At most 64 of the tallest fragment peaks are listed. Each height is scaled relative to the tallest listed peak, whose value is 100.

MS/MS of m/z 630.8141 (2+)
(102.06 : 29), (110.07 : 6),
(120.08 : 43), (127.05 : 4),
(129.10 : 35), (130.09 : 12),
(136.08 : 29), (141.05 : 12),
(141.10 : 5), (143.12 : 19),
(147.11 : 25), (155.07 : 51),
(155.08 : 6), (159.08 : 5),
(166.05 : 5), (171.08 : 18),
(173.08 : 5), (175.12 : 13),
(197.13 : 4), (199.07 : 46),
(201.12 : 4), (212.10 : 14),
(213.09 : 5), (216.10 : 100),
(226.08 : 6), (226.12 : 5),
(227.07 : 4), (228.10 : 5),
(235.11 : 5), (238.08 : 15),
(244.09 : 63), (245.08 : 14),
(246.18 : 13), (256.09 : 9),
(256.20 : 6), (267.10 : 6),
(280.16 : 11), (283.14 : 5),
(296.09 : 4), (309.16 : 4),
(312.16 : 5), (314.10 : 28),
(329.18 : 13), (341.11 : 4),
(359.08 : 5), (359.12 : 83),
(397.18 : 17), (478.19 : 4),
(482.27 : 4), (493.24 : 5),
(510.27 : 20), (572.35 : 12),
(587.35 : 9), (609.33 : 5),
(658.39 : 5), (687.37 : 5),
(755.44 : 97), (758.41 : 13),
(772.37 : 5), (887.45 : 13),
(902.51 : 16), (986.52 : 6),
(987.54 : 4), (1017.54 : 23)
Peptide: GE[Carbamidomethyl]DFPANNIVK (prob. 35%) or [Carbamidomethyl]-GEDFPANNIVK (prob. 30%)
Peak identities (top candidate): imm. F at 120.08; y1-H2O at 129.10; y1-NH3 at 130.09; y1 at 147.11; a2 at 216.10; b2-H2O at 226.08; b2 at 244.09; y2 at 246.18; int. PAN at 283.14; b3-H2O at 341.11; b3 at 359.12; int. PANN at 397.18; int. PANNI at 510.27; y5 at 587.35; int. PANNIV at 609.33; y6 at 658.39; y7 at 755.44; y8 at 902.51; y9 at 1017.54

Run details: The sample material stems from Homo sapiens. Sample details: material: skin stratum corneum (tape strip); clinical group: normal skin. Enzyme used for proteolysis: trypsin. MS2 spectra: HCD, acquired on Q Exactive.